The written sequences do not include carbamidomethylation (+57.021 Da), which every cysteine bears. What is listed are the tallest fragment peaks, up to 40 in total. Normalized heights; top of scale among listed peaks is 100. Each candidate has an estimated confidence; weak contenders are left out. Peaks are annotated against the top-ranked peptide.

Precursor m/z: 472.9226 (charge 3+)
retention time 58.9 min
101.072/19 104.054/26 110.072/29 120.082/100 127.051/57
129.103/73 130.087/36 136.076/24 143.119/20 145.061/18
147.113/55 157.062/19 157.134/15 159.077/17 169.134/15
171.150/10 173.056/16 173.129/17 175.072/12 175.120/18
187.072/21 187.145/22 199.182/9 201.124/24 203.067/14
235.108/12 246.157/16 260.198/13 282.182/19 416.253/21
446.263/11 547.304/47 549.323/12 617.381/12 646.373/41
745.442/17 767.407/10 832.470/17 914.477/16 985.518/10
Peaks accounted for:
147.11 y1 +K
260.20 y2 +L
446.26 y4 +DA
549.32 y10++
173.06 b2 +GD
129.10 y1-H2O
130.09 y1-NH3
145.06 a2
120.08 immonium F
Rank 1: GDFDRPVAIDALK
Confidence: 0.90
Next best: none found
Modifications: none | Calculated monoisotopic mass: 1415.7409 Da | Explained intensity: 35% | Backbone bonds with an ion: 5 of 12 | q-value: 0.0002 | Order not shown by the fragments: G1-D2, D4-I9, D10-A11

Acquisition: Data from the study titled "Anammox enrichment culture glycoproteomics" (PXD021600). Species in the dataset: Candidatus Kuenenia stuttgartensis and Candidatus Brocadia sapporoensis. Digested with trypsin. The spectra come from Q Exactive, and fragmentation was by HCD.